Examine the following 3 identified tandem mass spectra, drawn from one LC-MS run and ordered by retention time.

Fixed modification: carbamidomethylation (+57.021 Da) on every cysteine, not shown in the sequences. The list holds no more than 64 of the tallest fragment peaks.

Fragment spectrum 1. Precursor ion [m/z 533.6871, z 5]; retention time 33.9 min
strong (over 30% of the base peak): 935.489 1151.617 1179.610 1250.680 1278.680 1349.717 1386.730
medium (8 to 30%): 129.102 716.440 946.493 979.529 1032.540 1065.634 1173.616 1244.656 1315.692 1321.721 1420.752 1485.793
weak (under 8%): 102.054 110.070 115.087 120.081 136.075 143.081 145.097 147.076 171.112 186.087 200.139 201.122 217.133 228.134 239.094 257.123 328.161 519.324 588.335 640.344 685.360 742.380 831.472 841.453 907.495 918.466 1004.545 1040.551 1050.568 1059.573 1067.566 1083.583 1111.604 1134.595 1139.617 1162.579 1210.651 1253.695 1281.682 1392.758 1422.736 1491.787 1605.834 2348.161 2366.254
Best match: TAHNRRAQPFVAAANIDDKRQVVS - very strong, 99%
Precursor mass error: -0.5 ppm
Fragment matches:
716.440 → y6
831.472 → y7
946.493 → y8
1059.573 → y9
1173.616 → y10
1244.656 → y11
1315.692 → y12
1386.730 → y13
1485.793 → y14
935.489 → b8
1032.540 → b9
1179.610 → b10
1278.680 → b11
1349.717 → b12
1420.752 → b13
1491.787 → b14
1605.834 → b15
685.360 → y13-NH3++
918.466 → b8-NH3
1162.579 → b10-NH3
145.097 → a2
907.495 → a8
1004.545 → a9
1151.617 → a10
1250.680 → a11
1321.721 → a12
1392.758 → a13
115.087 → internal AA-CO
143.081 → internal AA
171.112 → internal VA
186.087 → internal AN
200.139 → internal NI-CO
228.134 → internal NI
257.123 → internal AAN
328.161 → internal AAAN
110.070 → immonium H
120.081 → immonium F

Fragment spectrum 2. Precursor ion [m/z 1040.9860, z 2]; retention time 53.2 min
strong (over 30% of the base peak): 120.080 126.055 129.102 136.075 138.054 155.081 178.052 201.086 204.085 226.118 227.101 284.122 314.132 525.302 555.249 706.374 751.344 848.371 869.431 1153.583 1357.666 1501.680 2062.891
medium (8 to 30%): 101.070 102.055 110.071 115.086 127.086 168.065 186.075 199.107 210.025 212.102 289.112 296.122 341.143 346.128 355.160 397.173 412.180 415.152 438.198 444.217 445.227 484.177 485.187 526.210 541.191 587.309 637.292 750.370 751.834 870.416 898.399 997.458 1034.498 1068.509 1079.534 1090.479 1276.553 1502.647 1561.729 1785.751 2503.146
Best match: SGSGSGSGFGFGGGIYGGSGSKIT - strong, 90%
Precursor mass error: +3.7 ppm
Fragment matches:
706.374 → y8
869.431 → y9
1153.583 → y13
1357.666 → y15
997.458 → y23++
289.112 → b4
102.055 → y1-H2O
1079.534 → y12-NH3
415.152 → b6-H2O
120.080 → immonium F
136.075 → immonium Y

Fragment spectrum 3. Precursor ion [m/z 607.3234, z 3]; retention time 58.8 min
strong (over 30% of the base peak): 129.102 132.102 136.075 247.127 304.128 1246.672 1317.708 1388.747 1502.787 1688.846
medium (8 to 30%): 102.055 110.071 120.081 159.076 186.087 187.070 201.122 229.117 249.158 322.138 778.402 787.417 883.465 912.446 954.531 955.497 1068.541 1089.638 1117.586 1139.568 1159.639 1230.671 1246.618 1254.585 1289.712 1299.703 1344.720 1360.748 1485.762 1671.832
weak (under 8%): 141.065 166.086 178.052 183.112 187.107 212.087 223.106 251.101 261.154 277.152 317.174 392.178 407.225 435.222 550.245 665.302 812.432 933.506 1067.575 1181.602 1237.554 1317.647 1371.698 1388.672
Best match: ASYLDKVRALEAANADL - very strong, 99%
Precursor mass error: +0.4 ppm
Fragment matches:
132.102 → y1
247.127 → y2
159.076 → b2
322.138 → b3
435.222 → b4
550.245 → b5
933.506 → b8
1246.672 → b11
1317.708 → b12
1388.747 → b13
1502.787 → b14
787.417 → b15++
1688.846 → b16
229.117 → y2-H2O
141.065 → b2-H2O
304.128 → b3-H2O
1299.703 → b12-H2O
1485.762 → b14-NH3
1671.832 → b16-NH3
407.225 → a4
1289.712 → a12
1360.748 → a13
186.087 → internal AN
187.070 → internal AD
223.106 → internal SY-CO
249.158 → internal YL-CO
251.101 → internal SY
277.152 → internal YL
392.178 → internal YLD
102.055 → immonium E
136.075 → immonium Y

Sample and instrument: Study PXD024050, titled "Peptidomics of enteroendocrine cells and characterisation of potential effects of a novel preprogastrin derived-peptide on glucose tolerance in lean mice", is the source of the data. In terms of species, the sample is from Mus musculus. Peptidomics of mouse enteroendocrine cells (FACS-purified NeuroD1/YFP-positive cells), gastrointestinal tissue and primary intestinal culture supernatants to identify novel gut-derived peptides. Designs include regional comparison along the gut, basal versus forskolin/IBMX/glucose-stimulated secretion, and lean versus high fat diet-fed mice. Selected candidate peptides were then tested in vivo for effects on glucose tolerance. These peptides were analyzed without prior protease digestion. Instrument | Q Exactive.